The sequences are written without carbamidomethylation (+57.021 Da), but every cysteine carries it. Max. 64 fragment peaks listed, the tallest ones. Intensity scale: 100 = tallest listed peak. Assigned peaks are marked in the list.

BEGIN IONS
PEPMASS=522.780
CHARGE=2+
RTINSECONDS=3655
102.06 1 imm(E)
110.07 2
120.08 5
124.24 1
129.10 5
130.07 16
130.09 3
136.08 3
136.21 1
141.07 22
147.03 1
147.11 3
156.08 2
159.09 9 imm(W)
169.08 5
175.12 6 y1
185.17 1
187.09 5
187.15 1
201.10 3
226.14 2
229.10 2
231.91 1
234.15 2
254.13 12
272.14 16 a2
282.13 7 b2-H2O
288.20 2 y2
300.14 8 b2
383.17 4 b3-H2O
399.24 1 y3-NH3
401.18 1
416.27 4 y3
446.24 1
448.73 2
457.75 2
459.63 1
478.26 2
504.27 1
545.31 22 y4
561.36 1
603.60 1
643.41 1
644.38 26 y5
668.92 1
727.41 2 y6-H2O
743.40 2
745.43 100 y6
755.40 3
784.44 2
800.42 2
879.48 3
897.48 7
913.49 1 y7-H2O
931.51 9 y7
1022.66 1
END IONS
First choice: [Acetyl]-AWTVEQLR
How sure: near certain, 99%
PTMs: acetylation on the N-terminus | Chemical formula: C47H73N13O14 | Theoretical neutral mass: 1043.5400 Da | Intensity explained: 62% | Protein's organism: Homo sapiens

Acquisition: The biological source of the sample is Homo sapiens. Digestion protease: trypsin. Fragmentation mode: HCD.